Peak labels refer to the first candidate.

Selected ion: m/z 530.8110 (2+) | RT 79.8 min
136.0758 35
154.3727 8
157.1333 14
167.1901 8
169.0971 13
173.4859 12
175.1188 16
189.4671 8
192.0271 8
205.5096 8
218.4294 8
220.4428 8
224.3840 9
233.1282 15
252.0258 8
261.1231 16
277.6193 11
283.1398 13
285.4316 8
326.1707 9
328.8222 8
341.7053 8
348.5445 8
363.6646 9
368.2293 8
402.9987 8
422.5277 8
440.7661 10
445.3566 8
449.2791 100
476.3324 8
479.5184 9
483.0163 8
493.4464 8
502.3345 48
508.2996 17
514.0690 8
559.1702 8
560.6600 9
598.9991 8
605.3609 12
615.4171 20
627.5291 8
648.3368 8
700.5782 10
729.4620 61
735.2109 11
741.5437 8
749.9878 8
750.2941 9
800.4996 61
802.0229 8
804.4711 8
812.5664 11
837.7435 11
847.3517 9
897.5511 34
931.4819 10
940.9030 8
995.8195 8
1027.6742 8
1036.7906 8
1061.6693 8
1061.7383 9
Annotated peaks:
y1 175.1188
y4 502.3345
y5 615.4171
y6 729.4620
y7 800.4996
y8 897.5511
y8++ 449.2791
b2 261.1231
y8-NH3++ 440.7661
a2 233.1282
internal PA 169.0971
internal PAN 283.1398
imm. Y 136.0758
Putative IDs:
#1 YPANITLLR [0.99]
Chemical formula: C49H81N13O13; Mass error: -0.2 ppm; Backbone bonds with an ion: 6 of 8; From protein: Serine/threonine-protein phosphatase (CHLRE_06g308350v5, A8IMP0); Precursor neutral mass: 1059.607 Da

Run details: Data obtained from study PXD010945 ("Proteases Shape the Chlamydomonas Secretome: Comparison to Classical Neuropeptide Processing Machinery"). Sample origin: Chlamydomonas reinhardtii. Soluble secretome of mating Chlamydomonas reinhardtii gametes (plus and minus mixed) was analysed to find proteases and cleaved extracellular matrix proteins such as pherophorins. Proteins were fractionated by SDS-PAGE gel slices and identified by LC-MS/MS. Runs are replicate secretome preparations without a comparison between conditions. Enzyme: trypsin. Instrument | Orbitrap Fusion.